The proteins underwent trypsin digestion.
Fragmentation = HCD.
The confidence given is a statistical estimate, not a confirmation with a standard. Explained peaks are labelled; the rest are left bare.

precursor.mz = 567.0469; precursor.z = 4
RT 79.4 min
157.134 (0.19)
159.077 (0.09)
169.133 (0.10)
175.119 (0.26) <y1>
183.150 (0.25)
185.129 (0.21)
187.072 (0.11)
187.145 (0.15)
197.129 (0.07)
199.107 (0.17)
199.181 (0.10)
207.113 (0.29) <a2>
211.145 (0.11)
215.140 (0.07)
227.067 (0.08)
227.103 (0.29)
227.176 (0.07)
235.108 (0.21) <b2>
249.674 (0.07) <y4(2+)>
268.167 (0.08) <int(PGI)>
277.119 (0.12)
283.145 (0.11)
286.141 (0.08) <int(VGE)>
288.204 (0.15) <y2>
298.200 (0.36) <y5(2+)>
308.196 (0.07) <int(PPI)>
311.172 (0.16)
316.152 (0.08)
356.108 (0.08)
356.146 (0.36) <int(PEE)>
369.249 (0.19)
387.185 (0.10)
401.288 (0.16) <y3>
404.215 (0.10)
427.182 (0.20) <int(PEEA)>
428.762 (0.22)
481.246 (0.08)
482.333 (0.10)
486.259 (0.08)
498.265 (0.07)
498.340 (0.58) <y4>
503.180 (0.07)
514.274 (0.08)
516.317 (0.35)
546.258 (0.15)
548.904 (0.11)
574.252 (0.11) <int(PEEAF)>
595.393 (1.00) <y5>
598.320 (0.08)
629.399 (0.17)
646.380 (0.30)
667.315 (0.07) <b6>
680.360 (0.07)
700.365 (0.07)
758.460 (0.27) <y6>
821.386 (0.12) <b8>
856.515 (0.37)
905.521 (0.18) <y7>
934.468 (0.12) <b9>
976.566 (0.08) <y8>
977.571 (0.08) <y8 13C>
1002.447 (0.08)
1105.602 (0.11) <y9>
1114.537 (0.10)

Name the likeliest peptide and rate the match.
AYVGEFPGIPEEAFYPPIIR
Estimated confidence: firm, 99%
Lower-ranked matches: n/a
Likely co-fragmented peptide: ALIAIITNPVNSTVPIASEVLK (4+, m/z 566.59): 185.129 b2 | 369.249 b4 | 482.333 b5 | 646.380 y6 | 856.515 y8